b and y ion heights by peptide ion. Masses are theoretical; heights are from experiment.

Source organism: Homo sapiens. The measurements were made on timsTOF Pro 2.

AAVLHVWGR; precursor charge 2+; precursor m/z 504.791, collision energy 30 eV
355.234 / 15 "b_4"; 418.220 / 37 "y_3"
492.293 / 18 "b_5"; 517.288 / 100 "y_4"
591.361 / 22 "b_6"; 654.347 / 77 "y_5"
767.431 / 53 "y_6"; 777.441 / 11 "b_7"
866.500 / 16 "y_7"; 937.537 / 6 "y_8"

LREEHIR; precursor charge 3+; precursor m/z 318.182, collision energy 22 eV
270.192 / 55 "b_2"; 288.203 / 45 "y_2"
333.172 / 69 "b_5++"; 399.235 / 54 "b_3"
420.228 / 100 "y_6++"; 425.262 / 45 "y_3"
528.278 / 14 "b_4"; 554.305 / 26 "y_4"
665.337 / 22 "b_5"; 683.347 / 24 "y_5"

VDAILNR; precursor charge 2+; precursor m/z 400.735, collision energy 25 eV
215.103 / 8 "b_2"; 286.140 / 14 "b_3"
289.162 / 5 "y_2"; 402.246 / 48 "y_3"
512.308 / 8 "b_5"; 515.330 / 31 "y_4"
586.367 / 100 "y_5"; 701.394 / 82 "y_6"

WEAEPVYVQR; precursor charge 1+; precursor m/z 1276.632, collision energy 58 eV
565.309 / 99 "y_4"; 613.262 / 87 "b_5"
761.430 / 93 "y_6"; 890.473 / 46 "y_7"
961.510 / 96 "y_8"; 974.462 / 100 "b_8"
1102.520 / 67 "b_9"

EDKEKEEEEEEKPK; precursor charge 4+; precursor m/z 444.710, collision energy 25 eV
244.166 / 43 "y_2"; 372.261 / 65 "y_3"
373.172 / 13 "b_3"; 501.303 / 79 "y_4"
502.214 / 58 "b_4"; 509.240 / 62 "y_8++"
573.743 / 79 "b_9++"; 573.762 / 75 "y_9++"
630.309 / 37 "b_5"; 630.346 / 50 "y_5"
637.809 / 100 "y_10++"; 702.330 / 60 "y_11++"
702.786 / 63 "b_11++"; 759.352 / 62 "b_6"
759.388 / 57 "y_6"; 888.395 / 81 "b_7"
888.431 / 52 "y_7"; 1017.437 / 62 "b_8"
1017.474 / 49 "y_8"

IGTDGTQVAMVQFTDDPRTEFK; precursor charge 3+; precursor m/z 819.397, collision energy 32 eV
387.187 / 78 "b_4"; 692.331 / 67 "y_11++"
777.425 / 41 "y_6"; 842.904 / 100 "y_14++"
843.421 / 86 "b_9"; 892.452 / 63 "y_7"
956.467 / 76 "y_16++"; 1007.479 / 73 "y_8"
1035.502 / 69 "y_18++"; 1093.015 / 72 "y_19++"
1108.527 / 47 "y_9"; 1143.539 / 63 "y_20++"
1172.050 / 48 "y_21++"; 1383.654 / 42 "y_11"

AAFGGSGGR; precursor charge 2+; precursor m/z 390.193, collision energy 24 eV
289.162 / 36 "y_3"; 290.150 / 22 "b_3"
347.171 / 5 "b_4"; 376.194 / 25 "y_4"
433.215 / 28 "y_5"; 490.237 / 100 "y_6"
491.225 / 55 "b_6"; 605.268 / 30 "b_8"
637.305 / 78 "y_7"; 708.342 / 11 "y_8"

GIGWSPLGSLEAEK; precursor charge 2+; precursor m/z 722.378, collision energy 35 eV
228.134 / 31 "b_3"; 347.193 / 17 "y_3"
414.214 / 32 "b_4"; 476.235 / 7 "y_4"
501.246 / 22 "b_5"; 589.319 / 12 "y_5"
598.298 / 13 "b_6"; 676.351 / 9 "y_6"
711.382 / 18 "b_7"; 733.373 / 29 "y_7"
846.457 / 16 "y_8"; 943.509 / 100 "y_9"
968.520 / 11 "b_10"; 1030.542 / 35 "y_10"
1097.563 / 7 "b_11"; 1168.600 / 3 "b_12"
1216.621 / 23 "y_11"; 1273.642 / 10 "y_12"
1297.642 / 16 "b_13"

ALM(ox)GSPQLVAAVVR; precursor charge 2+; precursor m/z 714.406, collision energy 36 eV
274.187 / 33 "y_2"; 332.164 / 20 "b_3"
373.256 / 18 "y_3"; 389.185 / 23 "b_4"
444.293 / 25 "y_4"; 476.217 / 37 "b_5"
515.330 / 52 "y_5"; 573.270 / 30 "b_6"
614.398 / 40 "y_6"; 701.329 / 21 "b_7"
727.482 / 39 "y_7"; 814.413 / 11 "b_8"
855.541 / 18 "y_8"; 913.481 / 13 "b_9"
952.594 / 100 "y_9"; 984.518 / 14 "b_10"
1039.626 / 23 "y_10"; 1055.555 / 19 "b_11"
1096.647 / 37 "y_11"; 1154.624 / 7 "b_12"
1243.683 / 23 "y_12"

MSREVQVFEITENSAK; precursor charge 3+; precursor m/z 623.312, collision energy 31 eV
415.713 / 100 "b_7++"; 504.223 / 59 "b_4"
519.759 / 31 "y_9++"; 548.267 / 36 "y_5"
603.292 / 40 "b_5"; 610.311 / 9 "b_10++"
649.315 / 50 "y_6"; 731.350 / 46 "b_6"
762.399 / 49 "y_7"; 830.419 / 60 "b_7"
861.412 / 52 "b_15++"; 891.442 / 9 "y_8"
977.487 / 29 "b_8"; 1038.510 / 62 "y_9"
1106.530 / 9 "b_9"; 1219.614 / 33 "b_10"

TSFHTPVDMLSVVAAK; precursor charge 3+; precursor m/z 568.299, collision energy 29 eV
388.255 / 100 "y_4"; 443.209 / 55 "b_8++"
467.257 / 69 "y_9++"; 473.214 / 15 "b_4"
487.324 / 76 "y_5"; 574.262 / 98 "b_5"
574.356 / 61 "y_6"; 687.440 / 76 "y_7"
770.383 / 35 "b_7"; 801.421 / 72 "y_15++"
818.480 / 45 "y_8"; 885.410 / 58 "b_8"
933.507 / 30 "y_9"; 1016.451 / 40 "b_9"
1129.629 / 9 "y_11"

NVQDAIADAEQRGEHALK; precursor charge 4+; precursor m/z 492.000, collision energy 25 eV
260.197 / 7 "y_2"; 331.234 / 6 "y_3"
342.177 / 9 "b_3"; 457.204 / 6 "b_4"
468.293 / 9 "y_4"; 469.762 / 14 "y_8++"
528.241 / 36 "b_5"; 534.283 / 18 "y_9++"
569.802 / 47 "y_10++"; 627.315 / 38 "y_11++"
641.325 / 15 "b_6"; 654.357 / 7 "y_6"
662.834 / 100 "y_12++"; 712.362 / 12 "b_7"
719.376 / 9 "y_13++"; 754.894 / 15 "y_14++"
812.408 / 10 "y_15++"; 817.880 / 10 "b_15++"
827.389 / 4 "b_8"; 938.517 / 3 "y_8"
1067.559 / 1 "y_9"; 1138.596 / 6 "y_10"
1253.623 / 6 "y_11"